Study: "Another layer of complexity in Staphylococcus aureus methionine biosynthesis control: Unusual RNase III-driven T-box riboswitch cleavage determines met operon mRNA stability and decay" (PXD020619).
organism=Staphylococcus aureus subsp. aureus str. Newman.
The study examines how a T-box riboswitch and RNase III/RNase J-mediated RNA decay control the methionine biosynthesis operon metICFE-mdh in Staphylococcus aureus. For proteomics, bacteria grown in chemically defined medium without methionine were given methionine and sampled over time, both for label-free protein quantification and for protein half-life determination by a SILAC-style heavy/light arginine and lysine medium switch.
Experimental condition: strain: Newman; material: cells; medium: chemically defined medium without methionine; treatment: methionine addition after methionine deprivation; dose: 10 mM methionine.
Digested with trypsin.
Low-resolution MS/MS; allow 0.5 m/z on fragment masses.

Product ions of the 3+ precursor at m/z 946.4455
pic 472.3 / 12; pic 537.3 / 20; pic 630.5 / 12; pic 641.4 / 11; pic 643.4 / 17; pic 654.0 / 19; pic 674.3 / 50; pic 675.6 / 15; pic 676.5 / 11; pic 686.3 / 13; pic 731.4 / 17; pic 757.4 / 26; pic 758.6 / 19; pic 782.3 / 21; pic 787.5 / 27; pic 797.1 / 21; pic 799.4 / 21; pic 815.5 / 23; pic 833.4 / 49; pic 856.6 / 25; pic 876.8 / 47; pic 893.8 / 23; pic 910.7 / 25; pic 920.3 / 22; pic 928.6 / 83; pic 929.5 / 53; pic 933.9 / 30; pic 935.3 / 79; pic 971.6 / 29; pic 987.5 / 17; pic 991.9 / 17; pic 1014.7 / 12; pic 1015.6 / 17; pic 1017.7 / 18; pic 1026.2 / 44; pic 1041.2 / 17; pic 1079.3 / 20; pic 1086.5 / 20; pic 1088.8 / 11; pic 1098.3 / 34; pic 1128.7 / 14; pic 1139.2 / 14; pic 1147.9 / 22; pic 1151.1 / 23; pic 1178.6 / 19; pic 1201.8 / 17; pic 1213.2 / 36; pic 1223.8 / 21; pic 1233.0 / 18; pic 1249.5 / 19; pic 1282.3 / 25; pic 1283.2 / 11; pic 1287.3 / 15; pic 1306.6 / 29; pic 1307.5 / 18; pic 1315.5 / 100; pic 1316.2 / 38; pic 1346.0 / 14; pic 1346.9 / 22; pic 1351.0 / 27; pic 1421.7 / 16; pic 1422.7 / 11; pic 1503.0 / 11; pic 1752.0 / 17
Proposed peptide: HAGFMVNVDN[Deamidated]GTATDYENLIHYVQK (probable)
Mods: deamidation on N10 | Molecular formula: C125H185N33O41S | Explained intensity: 51% | Backbone bonds with an ion: 17 of 24 | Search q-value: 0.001 | Neutral mass: 2836.315 Da | Order not fixed by the main ion series: A2-F4, G11-T14, Y16-E17, N18-L19
Peak labels: y4 (537.3); b6 (643.4); y10^2 (654.0); y5 (674.3); b7 (757.4); y6 (787.5); b8 (856.6); y15^2 (876.8); y16^2 (933.9); b9 (971.6); y17^2 (991.9); y8 (1014.7); b19^2 (1026.2); y18^2 (1041.2); b10 (1086.5); y19^2 (1098.3); y20^2 (1147.9); b21^2 (1151.1); y21^2 (1213.2); b22-18^2 (1223.8); b22^2 (1233.0); b23^2 (1282.3); y10 (1306.6); y10+i (1307.5); b13 or y23^2 (1315.5); b24^2 (1346.0); y24^2 (1351.0); y11 (1421.7); y11+i (1422.7); y15 (1752.0)